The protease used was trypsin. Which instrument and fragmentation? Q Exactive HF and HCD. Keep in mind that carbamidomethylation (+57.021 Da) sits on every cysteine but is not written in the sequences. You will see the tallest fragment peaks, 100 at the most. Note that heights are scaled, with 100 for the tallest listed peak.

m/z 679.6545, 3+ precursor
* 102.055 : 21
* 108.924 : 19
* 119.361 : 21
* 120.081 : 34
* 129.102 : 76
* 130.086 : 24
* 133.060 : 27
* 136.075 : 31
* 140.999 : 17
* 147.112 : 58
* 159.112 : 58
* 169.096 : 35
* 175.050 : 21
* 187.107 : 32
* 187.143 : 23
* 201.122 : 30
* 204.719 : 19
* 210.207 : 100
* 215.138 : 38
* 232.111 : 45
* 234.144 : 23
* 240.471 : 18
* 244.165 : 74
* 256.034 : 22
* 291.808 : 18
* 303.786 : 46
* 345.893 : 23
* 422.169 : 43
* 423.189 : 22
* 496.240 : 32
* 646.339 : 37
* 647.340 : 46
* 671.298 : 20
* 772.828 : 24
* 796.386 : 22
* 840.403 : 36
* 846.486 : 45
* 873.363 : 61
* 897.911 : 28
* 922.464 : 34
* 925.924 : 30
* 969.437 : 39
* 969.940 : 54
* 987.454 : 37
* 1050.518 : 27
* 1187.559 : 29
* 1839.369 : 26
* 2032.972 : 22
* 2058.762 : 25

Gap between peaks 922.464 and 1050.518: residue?
Difference 128.054, in line with glutamine (Q) (residue mass 128.059).

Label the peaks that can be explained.
y1: 147.112
y2: 234.144
y6: 646.339
y8: 922.464
y9: 1050.518
y10: 1187.559
y14++: 796.386
y17++: 925.924
y18++: 969.437
b2: 187.107
b10: 987.454
y1-H2O: 129.102
y1-NH3: 130.086
b2-H2O: 169.096
a2: 159.112
E immonium: 102.055
F immonium: 120.081
Y immonium: 136.075
y18++ M+1: 969.940

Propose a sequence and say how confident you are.
VSGDSGYIAHQEFPDSLSK (firm, 99%)

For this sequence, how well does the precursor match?
The computed m/z is 679.6568; the error is therefore -3.4 ppm.

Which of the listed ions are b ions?
b2 and b10.